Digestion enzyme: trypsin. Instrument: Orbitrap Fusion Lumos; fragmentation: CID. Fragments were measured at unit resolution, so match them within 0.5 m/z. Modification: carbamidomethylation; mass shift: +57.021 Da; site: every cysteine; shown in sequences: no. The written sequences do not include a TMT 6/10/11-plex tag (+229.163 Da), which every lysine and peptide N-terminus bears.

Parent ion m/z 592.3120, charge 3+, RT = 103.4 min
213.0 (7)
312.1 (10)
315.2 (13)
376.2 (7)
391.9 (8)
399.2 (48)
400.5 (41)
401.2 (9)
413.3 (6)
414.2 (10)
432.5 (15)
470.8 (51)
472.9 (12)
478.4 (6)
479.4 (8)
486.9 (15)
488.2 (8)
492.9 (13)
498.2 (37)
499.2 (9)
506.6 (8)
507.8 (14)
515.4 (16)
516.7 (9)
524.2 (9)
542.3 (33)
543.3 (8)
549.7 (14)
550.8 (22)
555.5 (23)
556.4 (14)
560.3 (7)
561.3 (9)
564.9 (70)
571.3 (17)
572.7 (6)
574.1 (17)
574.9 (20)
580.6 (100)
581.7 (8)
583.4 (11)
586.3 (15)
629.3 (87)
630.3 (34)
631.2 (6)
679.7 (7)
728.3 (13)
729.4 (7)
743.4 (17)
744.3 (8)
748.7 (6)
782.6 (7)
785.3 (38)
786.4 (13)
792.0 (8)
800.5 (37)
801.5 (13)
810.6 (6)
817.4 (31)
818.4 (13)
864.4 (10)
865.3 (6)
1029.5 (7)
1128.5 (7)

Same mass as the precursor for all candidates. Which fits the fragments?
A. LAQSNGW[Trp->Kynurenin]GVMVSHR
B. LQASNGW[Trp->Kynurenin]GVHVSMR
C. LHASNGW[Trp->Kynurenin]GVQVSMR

A
Looking at matched b and y ions, we get 14 for A, 11 for B and 2 for C.

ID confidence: 90%
Peak labels:
| m/z | ion |
|---|---|
| 312.1 | y2 |
| 399.2 | y3 |
| 498.2 | y4 |
| 629.3 | y5 |
| 728.3 | y6 |
| 785.3 | y7 |
| 488.2 | y8++ |
| 516.7 | y9++ |
| 478.4 | y13+++ |
| 414.2 | b2 |
| 542.3 | b3 |
| 743.4 | b5 |
| 800.5 | b6 |
| 479.4 | y8-H2O++ |
| 507.8 | y9-H2O++ |
| 486.9 | b7-H2O++ |
| 1029.5 | b8-H2O |
| 515.4 | b8-H2O++ |
| 792.0 | b13-H2O++ |
| 315.2 | a1 or y5++ |
| 524.2 | b8++ or b3-H2O |
| 564.9 | b9-H2O++ or y10-H2O++ |
| 574.1 | b9++ or y10++ |
| 586.3 | precursor-H2O+++ |
| 499.2 | y4 M+1 |
| 543.3 | b3 M+1 |
| 630.3 | y5 M+1 |
| 729.4 | y6 M+1 |
| 744.3 | b5 M+1 |
| 786.4 | y7 M+1 |
| 801.5 | b6 M+1 |